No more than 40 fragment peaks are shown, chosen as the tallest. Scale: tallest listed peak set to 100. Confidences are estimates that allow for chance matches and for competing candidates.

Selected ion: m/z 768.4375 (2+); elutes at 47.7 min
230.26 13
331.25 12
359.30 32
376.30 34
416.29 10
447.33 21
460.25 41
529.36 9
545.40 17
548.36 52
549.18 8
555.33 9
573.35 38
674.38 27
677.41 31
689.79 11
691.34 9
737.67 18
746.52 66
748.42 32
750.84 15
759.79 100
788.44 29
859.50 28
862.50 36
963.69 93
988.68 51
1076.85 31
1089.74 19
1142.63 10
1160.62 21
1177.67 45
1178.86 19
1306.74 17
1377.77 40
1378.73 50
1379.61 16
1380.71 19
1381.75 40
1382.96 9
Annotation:
y1 +K(tmt)	376.30
y2 +A	447.33
y3 +T	548.36
y4 +E	677.41
y5 +A	748.42
y6 +N	862.50
y7 +T	963.69
y9 +TI	1177.67
b1 +(tmt)-E	359.30
b2 +T	460.25
b3 +I	573.35
b4 +T	674.38
b5 +N	788.44
b6 +A	859.50
b7 +E	988.68
b9 +TA	1160.62
b3-H2O	555.33
b9-H2O	1142.63
a1	331.25
a3	545.40
prec-H2O 2+	759.79
y3 M+1	549.18
y9 M+1	1178.86
Proposed sequence: (tmt)-ETITNAETAK(tmt) - 99%
Mods: a TMT 6/10/11-plex tag on the N-terminus and a TMT 6/10/11-plex tag on K10; Formula: C60[13C]8H116N14[15N]2O23; Theoretical neutral mass: 1534.8608 Da; Error: -0.3 ppm; Intensity explained: 67%; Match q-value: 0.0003; Protein match: Glucose-6-phosphate isomerase (GPI, P06744); Position in protein: 217-226; Protein's organism: Homo sapiens; Precursor neutral mass: 1534.860 Da

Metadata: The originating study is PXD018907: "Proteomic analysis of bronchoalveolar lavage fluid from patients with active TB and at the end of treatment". Sample origin: Homo sapiens. Experimental condition: material: bronchoalveolar lavage fluid supernatant; mixed groups: active TB pretreatment and end of treatment in one TMT set; extract: albumin and IgG depleted, C18 StageTip fractionated peptides; fraction: fraction 3. The peptides come from proteins digested with trypsin. The spectra come from Orbitrap Fusion Lumos, and fragmentation was by CID. Low-resolution MS/MS; allow 0.5 m/z on fragment masses.